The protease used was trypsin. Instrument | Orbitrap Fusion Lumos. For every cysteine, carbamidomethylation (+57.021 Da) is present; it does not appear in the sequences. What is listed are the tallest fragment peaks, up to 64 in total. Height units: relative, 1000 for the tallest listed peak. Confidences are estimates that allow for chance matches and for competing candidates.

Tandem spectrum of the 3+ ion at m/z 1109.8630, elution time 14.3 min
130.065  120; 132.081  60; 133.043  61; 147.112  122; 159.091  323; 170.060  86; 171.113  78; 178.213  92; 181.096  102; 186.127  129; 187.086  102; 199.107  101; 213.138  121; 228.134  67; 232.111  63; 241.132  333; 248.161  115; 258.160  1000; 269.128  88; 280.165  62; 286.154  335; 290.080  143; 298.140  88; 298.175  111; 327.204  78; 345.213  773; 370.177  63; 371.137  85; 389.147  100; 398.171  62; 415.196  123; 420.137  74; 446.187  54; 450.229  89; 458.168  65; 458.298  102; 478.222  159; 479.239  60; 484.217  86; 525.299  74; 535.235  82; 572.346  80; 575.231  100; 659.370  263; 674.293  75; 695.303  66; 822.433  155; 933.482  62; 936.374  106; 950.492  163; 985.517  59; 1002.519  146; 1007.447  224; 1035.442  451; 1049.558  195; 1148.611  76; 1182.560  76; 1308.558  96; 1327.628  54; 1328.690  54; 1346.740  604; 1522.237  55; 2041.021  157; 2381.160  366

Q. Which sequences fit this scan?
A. {"WVECVCLPGWHGPSCGVPTVVQYSNLPTK": 0.99}

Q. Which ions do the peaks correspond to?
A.
mz,ion
147.112,y_1
248.161,y_2
345.213,y_3
458.298,y_4
572.346,y_5
659.370,y_6
822.433,y_7
950.492,y_8
1049.558,y_9
1148.611,y_10
1346.740,y_12
2041.021,y_19
2381.160,y_22
1327.628,y_24++
286.154,b_2
415.196,b_3
575.231,b_4
674.293,b_5
327.204,y_3-H2O
1182.560,y_22-NH3++
258.160,a_2
171.113,int. PT-CO
181.096,int. PT-H2O
199.107,int. PT
228.134,int. VQ
280.165,int. VPT-H2O
290.080,int. EC
298.175,int. VPT
371.137,int. VEC-H2O
389.147,int. VEC
420.137,int. CVC
525.299,int. PTVVQ
535.235,int. PGWHG
133.043,immonium C(cam)
159.091,immonium W

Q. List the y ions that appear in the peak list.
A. y1, y2, y3, y4, y5, y6, y7, y8, y9, y10, y12, y19, y22 and y24.

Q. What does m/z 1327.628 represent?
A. Ion: y_24++. m/z: 1327.628. Corresponds to the last 24 residues (CLPGWHGPSCGVPTVVQYSNLPTK), charge 2+.

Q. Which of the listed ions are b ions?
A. b2, b3, b4 and b5.